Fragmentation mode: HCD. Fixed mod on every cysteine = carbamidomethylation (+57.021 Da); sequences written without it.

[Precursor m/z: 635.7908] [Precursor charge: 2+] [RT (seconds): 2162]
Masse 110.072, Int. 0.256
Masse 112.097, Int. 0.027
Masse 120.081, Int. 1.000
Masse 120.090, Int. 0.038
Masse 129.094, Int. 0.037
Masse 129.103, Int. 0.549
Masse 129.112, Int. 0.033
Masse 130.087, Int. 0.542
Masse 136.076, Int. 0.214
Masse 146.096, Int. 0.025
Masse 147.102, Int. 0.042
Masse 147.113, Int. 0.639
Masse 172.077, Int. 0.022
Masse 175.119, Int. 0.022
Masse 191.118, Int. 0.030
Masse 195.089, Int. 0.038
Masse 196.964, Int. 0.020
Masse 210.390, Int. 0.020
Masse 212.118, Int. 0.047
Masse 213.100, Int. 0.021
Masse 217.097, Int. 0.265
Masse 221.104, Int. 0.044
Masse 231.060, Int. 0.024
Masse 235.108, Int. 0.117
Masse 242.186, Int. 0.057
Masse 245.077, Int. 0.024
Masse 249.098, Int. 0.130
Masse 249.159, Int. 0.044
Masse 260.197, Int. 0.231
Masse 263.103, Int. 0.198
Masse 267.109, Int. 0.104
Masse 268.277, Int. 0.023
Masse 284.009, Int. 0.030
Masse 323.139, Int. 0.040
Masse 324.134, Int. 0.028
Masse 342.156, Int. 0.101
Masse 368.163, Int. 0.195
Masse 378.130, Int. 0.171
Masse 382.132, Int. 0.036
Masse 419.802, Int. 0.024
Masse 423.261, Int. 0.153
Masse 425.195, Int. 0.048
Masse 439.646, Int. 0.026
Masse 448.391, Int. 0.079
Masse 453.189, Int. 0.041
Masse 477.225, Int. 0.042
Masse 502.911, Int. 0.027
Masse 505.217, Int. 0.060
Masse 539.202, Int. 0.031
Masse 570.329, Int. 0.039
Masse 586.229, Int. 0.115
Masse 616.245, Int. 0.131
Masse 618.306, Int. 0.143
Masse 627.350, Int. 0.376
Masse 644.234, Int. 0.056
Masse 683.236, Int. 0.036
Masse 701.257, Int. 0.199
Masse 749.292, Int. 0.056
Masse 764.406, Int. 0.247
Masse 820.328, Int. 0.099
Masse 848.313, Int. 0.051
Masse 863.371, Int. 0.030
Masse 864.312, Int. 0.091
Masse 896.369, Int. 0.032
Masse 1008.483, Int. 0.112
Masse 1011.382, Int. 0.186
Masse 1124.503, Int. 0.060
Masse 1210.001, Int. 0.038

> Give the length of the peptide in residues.
A total of 10 residues.

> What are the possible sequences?
FDDEHGFYLK
P(correct): 0.99

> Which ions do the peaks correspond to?
y1	147.113
y2	260.197
y3	423.261
y4	570.329
y5	627.350
y6	764.406
y8	1008.483
b2	263.103
b3	378.130
b5	644.234
b6	701.257
b7	848.313
b8	1011.382
y1-H2O	129.103
y1-NH3	130.087
y2-H2O	242.186
b6-H2O	683.236
a2	235.108
a7	820.328
internal HG	195.089
internal DD	231.060
internal DE	245.077
internal EH-H2O	249.098
internal EH	267.109
internal HGF	342.156
internal GFY	368.163
internal HGFY	505.217
immonium H	110.072
immonium F	120.081
immonium Y	136.076

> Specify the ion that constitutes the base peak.
The m/z 120.081 peak is immonium F, meaning the immonium ion of phenylalanine.

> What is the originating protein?
Dual specificity tyrosine-phosphorylation-regulated kinase 4 (DYRK4, Q9NR20), residues 85 to 94.

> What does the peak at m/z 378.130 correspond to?
mz=378.130; ion=b3; description=the first 3 residues (FDD), charge 1+

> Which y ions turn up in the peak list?
y1, y2, y3, y4, y5, y6 and y8.